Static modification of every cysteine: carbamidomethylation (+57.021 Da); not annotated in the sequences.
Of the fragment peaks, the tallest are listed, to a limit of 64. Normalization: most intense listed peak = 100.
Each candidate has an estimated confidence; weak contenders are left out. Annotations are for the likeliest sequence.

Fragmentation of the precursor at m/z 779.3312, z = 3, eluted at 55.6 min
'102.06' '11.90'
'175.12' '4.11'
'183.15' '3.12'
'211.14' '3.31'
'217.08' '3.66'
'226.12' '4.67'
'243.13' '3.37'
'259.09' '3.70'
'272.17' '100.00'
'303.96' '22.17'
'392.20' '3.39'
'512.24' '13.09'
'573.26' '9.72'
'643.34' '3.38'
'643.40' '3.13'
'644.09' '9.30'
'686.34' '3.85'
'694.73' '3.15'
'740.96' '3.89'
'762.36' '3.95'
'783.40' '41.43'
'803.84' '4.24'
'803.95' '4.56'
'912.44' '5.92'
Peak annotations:
ion	m/z
E immonium	102.06
y1	175.12
internal-PL-CO	183.15
internal-PL	211.14
internal-SE	217.08
b3-H2O	226.12
internal-EL	243.13
internal-EE	259.09
y2	272.17
y7++	392.20
y9-H2O++	512.24
y5	573.26
y6	686.34
y7	783.40
y8	912.44
Top candidate: GSVSDCSDGTSELEEPLGEDPR
Reliability: very likely
Elemental formula: C92H146N26O43S | Precursor error: -1.7 ppm | Cleavages seen: 6 of 21 | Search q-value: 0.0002 | Protein match: ETS domain-containing transcription factor ERF (Erf, P70459) | Species: Mus musculus | Precursor neutral mass: 2334.972 Da

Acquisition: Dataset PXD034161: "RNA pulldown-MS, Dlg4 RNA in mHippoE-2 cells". Taxonomy: Mus musculus. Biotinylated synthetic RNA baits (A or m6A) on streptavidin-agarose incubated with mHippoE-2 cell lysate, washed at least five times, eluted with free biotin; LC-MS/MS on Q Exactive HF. Recorded for this sample: strain: mHippoE-2; material: hippocampal cell line lysate; extract: RNA pulldown, streptavidin-agarose, biotin elution. The peptides result from digestion with trypsin. Acquisition instrument: Q Exactive HF.